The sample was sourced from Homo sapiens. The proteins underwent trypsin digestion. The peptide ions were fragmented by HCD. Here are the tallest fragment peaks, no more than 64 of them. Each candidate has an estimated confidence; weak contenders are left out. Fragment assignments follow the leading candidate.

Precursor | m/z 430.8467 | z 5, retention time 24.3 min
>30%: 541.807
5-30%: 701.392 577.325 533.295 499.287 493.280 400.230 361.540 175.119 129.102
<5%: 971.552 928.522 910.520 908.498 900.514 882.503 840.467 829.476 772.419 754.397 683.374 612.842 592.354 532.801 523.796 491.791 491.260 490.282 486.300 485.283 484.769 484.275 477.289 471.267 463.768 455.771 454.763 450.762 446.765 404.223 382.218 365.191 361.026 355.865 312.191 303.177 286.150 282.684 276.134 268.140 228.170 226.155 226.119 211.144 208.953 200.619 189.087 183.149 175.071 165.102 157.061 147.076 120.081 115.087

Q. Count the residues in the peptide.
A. 20 residues.

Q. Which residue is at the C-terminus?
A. Arginine, R.

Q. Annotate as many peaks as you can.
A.
| m/z | ion |
|---|---|
| 175.119 | y1+ |
| 303.177 | y2+ |
| 404.223 | y3+ |
| 491.260 | y4+ |
| 701.392 | y6+ |
| 493.280 | y8++ |
| 541.807 | y9++ |
| 361.540 | y9+++ |
| 577.325 | y10++ |
| 612.842 | y11++ |
| 226.155 | b2+ |
| 463.768 | b9++ |
| 499.287 | b10++ |
| 286.150 | y2-NH3+ |
| 840.467 | y7-NH3+ |
| 484.275 | y8-H2O++ |
| 484.769 | y8-NH3++ |
| 532.801 | y9-H2O++ |
| 533.295 | y9-NH3++ |
| 454.763 | b9-H2O++ |
| 490.282 | b10-H2O++ |
| 147.076 | int. SS-CO |
| 157.061 | int. SS-H2O |
| 175.071 | int. SS |
| 183.149 | int. PL-CO |
| 189.087 | int. TS |
| 211.144 | int. PL |
| 226.119 | int. PQ |
| 312.191 | int. PLT |
| 382.218 | int. PQR |
| 592.354 | int. PQRPI |

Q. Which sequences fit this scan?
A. PKKPLTSSSAAPQRPISTQR
Estimated confidence: confident, 99%

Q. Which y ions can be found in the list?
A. y1, y2, y3, y4, y6, y8, y9, y10 and y11.